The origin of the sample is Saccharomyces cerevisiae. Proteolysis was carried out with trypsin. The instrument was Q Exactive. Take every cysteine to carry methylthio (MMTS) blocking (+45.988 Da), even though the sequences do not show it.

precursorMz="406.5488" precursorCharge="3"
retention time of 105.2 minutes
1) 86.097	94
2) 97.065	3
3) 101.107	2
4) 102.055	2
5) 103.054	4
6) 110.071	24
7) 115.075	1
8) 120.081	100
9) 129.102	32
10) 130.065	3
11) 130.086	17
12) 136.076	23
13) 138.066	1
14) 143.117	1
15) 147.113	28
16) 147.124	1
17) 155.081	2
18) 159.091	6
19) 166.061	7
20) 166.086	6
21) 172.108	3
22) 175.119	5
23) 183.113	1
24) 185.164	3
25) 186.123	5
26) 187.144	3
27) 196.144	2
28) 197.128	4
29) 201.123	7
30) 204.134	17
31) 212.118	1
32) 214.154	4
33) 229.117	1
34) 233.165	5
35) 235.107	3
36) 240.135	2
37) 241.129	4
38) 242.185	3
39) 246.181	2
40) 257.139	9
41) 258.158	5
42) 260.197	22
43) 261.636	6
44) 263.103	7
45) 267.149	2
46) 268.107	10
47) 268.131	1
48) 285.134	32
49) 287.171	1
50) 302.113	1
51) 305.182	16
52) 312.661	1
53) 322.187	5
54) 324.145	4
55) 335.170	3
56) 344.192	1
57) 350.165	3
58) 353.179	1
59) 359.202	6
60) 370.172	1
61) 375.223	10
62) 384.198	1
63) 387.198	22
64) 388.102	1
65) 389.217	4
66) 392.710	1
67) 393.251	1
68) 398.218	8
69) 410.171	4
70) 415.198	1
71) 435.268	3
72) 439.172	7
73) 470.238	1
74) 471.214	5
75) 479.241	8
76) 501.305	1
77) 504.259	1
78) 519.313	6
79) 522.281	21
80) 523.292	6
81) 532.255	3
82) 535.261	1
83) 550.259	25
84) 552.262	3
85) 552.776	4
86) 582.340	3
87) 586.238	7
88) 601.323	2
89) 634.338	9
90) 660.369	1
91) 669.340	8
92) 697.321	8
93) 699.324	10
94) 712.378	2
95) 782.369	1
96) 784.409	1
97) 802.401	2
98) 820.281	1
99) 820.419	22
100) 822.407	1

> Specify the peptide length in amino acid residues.
Length: 10 residues.

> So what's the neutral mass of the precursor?
Result 1216.625 Da; calc: (m/z − 1.00728) × 3.

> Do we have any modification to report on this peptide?
Modifications to report: none.

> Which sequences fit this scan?
IFHWDLTTGK (0.99)

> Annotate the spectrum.
y1: 147.113
y2: 204.134
y3: 305.182
y5: 519.313
y6: 634.338
y7: 820.419
y8 2+: 479.241
y9 2+: 552.776
b3: 398.218
b5: 699.324
b5 2+: 350.165
y1-H2O: 129.102
y1-NH3: 130.086
y2-H2O: 186.123
y3-H2O: 287.171
y5-H2O: 501.305
y7-H2O: 802.401
y8-H2O 2+: 470.238
a2: 233.165
int(DL-CO): 201.123
int(DL): 229.117
int(FH-CO): 257.139
int(FH): 285.134
int(WD): 302.113
int(HW): 324.145
int(WDL): 415.198
int(HWD): 439.172
int(FHW): 471.214
int(FHWD): 586.238
imm L/I: 86.097
imm K: 101.107
imm H: 110.071
imm F: 120.081
imm W: 159.091

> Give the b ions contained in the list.
b3 and b5.